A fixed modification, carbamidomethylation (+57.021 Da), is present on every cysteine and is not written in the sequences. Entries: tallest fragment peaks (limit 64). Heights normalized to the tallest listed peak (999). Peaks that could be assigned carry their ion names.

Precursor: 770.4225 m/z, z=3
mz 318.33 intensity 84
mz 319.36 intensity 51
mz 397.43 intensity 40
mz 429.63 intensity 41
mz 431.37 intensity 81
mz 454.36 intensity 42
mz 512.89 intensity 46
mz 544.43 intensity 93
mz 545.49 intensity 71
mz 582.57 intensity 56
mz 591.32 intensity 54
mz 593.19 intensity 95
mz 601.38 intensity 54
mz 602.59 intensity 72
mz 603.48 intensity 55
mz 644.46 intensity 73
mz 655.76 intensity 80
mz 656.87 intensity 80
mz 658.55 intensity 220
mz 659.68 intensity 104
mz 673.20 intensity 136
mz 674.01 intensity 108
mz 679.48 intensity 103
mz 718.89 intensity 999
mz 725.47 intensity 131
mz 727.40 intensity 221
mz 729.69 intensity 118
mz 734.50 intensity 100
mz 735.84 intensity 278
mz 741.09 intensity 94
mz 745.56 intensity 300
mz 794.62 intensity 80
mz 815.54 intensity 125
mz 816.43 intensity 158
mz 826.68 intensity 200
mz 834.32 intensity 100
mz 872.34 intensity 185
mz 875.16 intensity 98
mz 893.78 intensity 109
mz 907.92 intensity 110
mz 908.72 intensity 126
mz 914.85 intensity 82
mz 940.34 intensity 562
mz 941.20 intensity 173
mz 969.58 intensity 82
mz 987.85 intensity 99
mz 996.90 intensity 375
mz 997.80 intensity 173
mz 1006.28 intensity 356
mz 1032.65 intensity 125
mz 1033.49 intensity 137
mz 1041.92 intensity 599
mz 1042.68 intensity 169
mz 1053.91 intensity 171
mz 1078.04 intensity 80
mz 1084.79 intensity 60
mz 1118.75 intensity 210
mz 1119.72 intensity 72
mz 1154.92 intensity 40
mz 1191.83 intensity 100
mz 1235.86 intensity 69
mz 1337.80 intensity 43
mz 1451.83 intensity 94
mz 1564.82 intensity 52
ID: unknown

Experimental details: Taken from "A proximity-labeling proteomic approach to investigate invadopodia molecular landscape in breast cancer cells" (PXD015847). Organism(s): Homo sapiens. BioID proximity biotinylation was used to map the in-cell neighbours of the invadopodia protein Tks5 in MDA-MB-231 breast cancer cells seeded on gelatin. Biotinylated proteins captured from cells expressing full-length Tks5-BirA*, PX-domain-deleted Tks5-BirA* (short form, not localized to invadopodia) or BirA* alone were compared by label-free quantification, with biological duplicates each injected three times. The sample: strain: MDA-MB-231; material: cells; extract: avidin pulldown of biotinylated proteins. The peptides come from proteins digested with trypsin. Data acquired on LTQ Orbitrap Velos. Fragments were measured at unit resolution, so match them within 0.5 m/z.